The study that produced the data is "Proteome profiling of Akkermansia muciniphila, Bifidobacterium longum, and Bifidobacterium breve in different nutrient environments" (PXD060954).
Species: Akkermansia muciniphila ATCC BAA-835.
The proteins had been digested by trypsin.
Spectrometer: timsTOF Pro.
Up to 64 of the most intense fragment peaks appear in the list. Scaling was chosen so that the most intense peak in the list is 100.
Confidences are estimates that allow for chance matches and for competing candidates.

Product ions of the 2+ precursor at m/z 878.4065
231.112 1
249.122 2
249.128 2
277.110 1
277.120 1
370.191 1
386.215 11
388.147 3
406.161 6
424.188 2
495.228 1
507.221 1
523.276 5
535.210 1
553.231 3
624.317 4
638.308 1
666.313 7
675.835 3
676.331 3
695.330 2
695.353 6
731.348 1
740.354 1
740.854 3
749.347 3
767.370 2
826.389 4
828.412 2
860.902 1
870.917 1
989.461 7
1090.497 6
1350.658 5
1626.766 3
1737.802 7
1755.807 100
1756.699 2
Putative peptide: EFEFLTYMATHPNR, probability 99%
PTMs: none | Chemical formula: C80H114N20O23S | Calculated monoisotopic mass: 1754.8086 Da | Matched intensity: 88% | From protein: Two component transcriptional regulator, winged helix family (Amuc_1728, B2UMJ0) | Protein positions: 162-175 | Neutral mass: 1754.798 Da | Stretches of unproven order: P12-R14
Annotation: 1755.807 precursor | 386.215 y3 | 989.461 y8 | 666.313 b5 | 695.353 y6 | 406.161 b3 | 1090.497 y9 | 523.276 y4 | 1350.658 y11 | 624.317 y5 | 826.389 y7 | 676.331 y11^2+ iso1 | 388.147 b3-H2O | 553.231 b4 | 675.835 y11^2+ | 749.347 b6-H2O | 1626.766 y13 | 767.370 b6 | 249.122 a2 | 424.188 int(FEF) | 535.210 b4-H2O | 740.354 y12^2+ | 277.120 b2 | 731.348 y12-H2O^2+ | 495.228 y8^2+